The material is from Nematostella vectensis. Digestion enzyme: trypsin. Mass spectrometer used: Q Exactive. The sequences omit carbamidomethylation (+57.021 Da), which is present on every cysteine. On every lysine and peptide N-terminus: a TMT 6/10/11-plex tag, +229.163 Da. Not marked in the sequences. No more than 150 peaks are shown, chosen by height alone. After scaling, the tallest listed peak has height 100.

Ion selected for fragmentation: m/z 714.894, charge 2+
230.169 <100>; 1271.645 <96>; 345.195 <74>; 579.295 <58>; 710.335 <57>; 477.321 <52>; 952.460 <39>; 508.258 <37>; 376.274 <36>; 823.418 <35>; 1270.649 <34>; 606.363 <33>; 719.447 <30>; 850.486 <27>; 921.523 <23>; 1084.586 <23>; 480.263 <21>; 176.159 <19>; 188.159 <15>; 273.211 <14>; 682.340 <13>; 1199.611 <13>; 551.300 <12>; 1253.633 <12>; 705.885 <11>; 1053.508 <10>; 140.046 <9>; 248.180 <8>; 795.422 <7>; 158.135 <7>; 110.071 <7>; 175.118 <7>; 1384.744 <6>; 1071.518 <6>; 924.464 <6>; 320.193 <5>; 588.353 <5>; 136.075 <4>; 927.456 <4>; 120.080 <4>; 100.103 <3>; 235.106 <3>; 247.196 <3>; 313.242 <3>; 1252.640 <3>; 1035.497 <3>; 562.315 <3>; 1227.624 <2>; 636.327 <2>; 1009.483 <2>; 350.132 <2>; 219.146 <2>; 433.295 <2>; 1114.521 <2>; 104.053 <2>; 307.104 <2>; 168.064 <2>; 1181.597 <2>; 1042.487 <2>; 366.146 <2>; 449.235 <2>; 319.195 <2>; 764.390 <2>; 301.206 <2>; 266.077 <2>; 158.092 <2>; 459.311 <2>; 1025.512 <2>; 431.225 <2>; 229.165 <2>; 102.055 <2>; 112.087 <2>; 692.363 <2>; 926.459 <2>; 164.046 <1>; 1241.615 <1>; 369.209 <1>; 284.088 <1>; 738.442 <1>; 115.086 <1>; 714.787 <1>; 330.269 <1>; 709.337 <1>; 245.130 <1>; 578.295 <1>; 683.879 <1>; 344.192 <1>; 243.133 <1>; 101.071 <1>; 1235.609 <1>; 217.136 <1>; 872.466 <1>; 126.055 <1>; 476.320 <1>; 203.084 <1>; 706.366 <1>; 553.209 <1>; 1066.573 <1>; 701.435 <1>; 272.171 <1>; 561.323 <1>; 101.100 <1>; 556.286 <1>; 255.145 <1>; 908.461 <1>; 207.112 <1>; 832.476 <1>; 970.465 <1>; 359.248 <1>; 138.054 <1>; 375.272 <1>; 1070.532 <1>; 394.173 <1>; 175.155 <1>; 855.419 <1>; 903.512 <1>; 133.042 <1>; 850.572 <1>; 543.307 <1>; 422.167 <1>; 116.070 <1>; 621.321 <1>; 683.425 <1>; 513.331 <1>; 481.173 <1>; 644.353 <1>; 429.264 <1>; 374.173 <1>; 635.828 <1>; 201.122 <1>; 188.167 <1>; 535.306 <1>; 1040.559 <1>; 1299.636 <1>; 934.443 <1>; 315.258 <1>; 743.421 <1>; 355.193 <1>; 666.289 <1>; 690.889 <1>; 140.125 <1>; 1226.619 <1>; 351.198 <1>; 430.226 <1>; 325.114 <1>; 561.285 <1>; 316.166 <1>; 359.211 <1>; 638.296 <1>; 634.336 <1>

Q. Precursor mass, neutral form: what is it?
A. 1427.773 Da, which is the difference m/z − 1.00728 multiplied by 2.

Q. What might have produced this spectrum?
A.
  DYAMLETK	99%

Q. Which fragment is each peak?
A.
- 102.055: imm(E)
- 104.053: imm(M)
- 136.075: imm(Y)
- 203.084: int(AM)
- 207.112: int(YA-CO)
- 217.136: int(ML-CO)
- 230.169: whole tag
- 235.106: int(YA)
- 243.133: int(LE)
- 245.130: int(ML)
- 316.166: int(AML)
- 345.195: b1
- 359.248: y1-NH3
- 366.146: int(YAM)
- 374.173: int(MLE)
- 376.274: y1
- 459.311: y2-H2O
- 477.321: y2
- 480.263: a2
- 508.258: b2
- 551.300: a3
- 561.285: b3-H2O
- 579.295: b3
- 588.353: y3-H2O
- 606.363: y3
- 682.340: a4
- 701.435: y4-H2O
- 705.885: parent-H2O++
- 710.335: b4
- 719.447: y4
- 795.422: a5
- 823.418: b5
- 832.476: y5-H2O
- 850.486: y5
- 903.512: y6-H2O
- 921.523: y6
- 924.464: a6
- 934.443: b6-H2O
- 952.460: b6
- 1025.512: a7
- 1035.497: b7-H2O
- 1053.508: b7
- 1066.573: y7-H2O
- 1084.586: y7

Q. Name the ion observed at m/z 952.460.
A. m/z 952.460 is identified as b6, representing the first 6 residues (DYAMLE), charge 1+.

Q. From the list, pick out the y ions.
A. y1, y2, y3, y4, y5, y6 and y7.

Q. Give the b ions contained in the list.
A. b1, b2, b3, b4, b5, b6 and b7.